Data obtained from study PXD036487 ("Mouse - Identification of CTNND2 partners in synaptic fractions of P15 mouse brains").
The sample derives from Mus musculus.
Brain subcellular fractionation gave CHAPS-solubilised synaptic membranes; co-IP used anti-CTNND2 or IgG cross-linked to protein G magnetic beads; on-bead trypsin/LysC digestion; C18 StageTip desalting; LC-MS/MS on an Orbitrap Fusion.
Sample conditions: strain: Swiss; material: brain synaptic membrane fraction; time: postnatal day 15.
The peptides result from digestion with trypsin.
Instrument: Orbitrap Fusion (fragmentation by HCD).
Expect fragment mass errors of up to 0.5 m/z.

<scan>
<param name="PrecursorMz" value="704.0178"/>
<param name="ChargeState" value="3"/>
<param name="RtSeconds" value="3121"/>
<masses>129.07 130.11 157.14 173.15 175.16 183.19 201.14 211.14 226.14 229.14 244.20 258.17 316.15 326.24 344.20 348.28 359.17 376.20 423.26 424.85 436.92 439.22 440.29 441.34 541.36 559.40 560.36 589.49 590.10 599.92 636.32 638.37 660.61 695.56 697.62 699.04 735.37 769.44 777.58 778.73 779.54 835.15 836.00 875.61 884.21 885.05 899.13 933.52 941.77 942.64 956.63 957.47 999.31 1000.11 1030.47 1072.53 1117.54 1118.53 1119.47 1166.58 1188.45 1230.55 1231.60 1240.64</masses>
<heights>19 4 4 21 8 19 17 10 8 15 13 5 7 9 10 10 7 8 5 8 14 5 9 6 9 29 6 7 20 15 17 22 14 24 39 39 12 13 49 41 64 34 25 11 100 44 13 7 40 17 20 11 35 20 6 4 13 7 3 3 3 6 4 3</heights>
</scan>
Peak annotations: 175.16 = y1 +R, 695.56 = y5, 348.28 = y5²⁺, 1072.53 = y8 +YVD, 697.62 = y11²⁺ +GTY, 835.15 = y13²⁺ +IY, 884.21 = y14²⁺ +P, 941.77 = y15²⁺ +D, 999.31 = y16²⁺ +D, 229.14 = b2 +ID, 344.20 = b3 +D, 157.14 = y1-H2O, 541.36 = y4-NH3, 211.14 = b2-H2O, 326.24 = b3-H2O, 423.26 = b4-H2O, 201.14 = a2, 316.15 = a3, 875.61 = b8 or y14-NH3²⁺
Top hit: IDDPIYGTYYVDHINRR
Estimated confidence: confident
Theoretical neutral mass: 2109.0280 Da
Mass error: +1.7 ppm
Explained intensity: 36%
Observed mass: 2109.032 Da
Residues whose order the peaks leave open: I5-Y6, G7-Y9, Y10-D12, H13-R16